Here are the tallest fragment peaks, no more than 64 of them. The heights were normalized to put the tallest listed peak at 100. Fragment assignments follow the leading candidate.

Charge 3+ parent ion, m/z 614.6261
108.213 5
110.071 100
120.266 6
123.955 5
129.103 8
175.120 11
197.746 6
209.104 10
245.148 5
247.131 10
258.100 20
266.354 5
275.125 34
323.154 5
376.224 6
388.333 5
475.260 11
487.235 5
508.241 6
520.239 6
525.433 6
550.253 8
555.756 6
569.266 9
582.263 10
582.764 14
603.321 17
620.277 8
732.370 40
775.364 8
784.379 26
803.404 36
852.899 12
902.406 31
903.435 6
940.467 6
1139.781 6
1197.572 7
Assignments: y1 +R 175.120 | y5 475.260 | y6 +Q 603.321 | y7 +E 732.370 | y8 +A 803.404 | y9 +H 940.467 | y12 +AAD 1197.572 | y15²⁺ +EQI 784.379 | y16²⁺ +H 852.899 | b2 +HH 275.125 | b5²⁺ +EQI 323.154 | b8 +AAD 902.406 | b9²⁺ +H 520.239 | b10²⁺ +A 555.756 | b11²⁺ +E 620.277 | y15-H2O²⁺ 775.364 | b4-NH3²⁺ 258.100 | a2 247.131 | int(HA) 209.104 | imm. H 110.071
Best candidate: HHEQIAADHAEQSAAAR
P(correct): 0.99
PTMs: none | Molecular formula: C75H116N28O27 | Calculated monoisotopic mass: 1840.8565 Da | Backbone bonds with an ion: 9 of 16 | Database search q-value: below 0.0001

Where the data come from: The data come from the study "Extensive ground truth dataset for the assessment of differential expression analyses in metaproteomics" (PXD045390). Protease: trypsin. Tandem mass spectra were obtained on Orbitrap Exploris 480 by means of HCD fragmentation.